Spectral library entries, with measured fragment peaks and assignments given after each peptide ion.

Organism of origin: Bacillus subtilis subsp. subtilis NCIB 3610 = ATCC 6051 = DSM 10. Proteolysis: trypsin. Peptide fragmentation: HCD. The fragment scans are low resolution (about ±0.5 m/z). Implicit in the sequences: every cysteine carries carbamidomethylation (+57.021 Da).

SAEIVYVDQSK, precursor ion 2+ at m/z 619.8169
204.16, 0.07
213.14, 0.08
215.12, 0.21
216.15, 0.09
234.16, 0.15 (y2)
235.10, 0.11
243.16, 0.19
244.16, 0.09
258.13, 0.06
260.12, 0.09 (a3)
261.10, 0.05
263.15, 0.14
270.03, 0.07 (b3-18)
288.07, 1.00 (b3)
289.10, 0.07
304.08, 0.06
314.14, 0.08
326.12, 0.06
327.19, 0.07
328.16, 0.08
331.30, 0.06
342.10, 0.05
343.00, 0.10
344.22, 0.09
345.16, 0.12 (y3-17)
356.02, 0.08
361.10, 0.09
362.20, 0.15 (y3)
373.11, 0.17 (a4)
374.16, 0.08
376.18, 0.08
383.01, 0.06
386.92, 0.06
388.15, 0.09
401.16, 0.26 (b4)
406.12, 0.06
412.07, 0.05
419.65, 0.06 (y7^2)
423.12, 0.06
439.43, 0.06
446.13, 0.06
473.13, 0.08
476.47, 0.09 (y8^2)
477.14, 0.29 (y4)
477.97, 0.06 (y4 M+1)
500.11, 0.06 (b5)
505.35, 0.06
520.73, 0.07
576.12, 0.26 (y5 or y10^2)
577.16, 0.11
592.10, 0.06
602.14, 0.07
603.13, 0.10
603.99, 0.05
610.90, 0.10 (prec-18^2)
734.69, 0.06
739.28, 0.66 (y6)
740.27, 0.20 (y6 M+1)
747.27, 0.06
838.40, 0.73 (y7)
839.45, 0.12 (y7 M+1)
951.42, 0.22 (y8)
952.38, 0.07 (y8 M+1)
1080.70, 0.11
Est. probability: 99%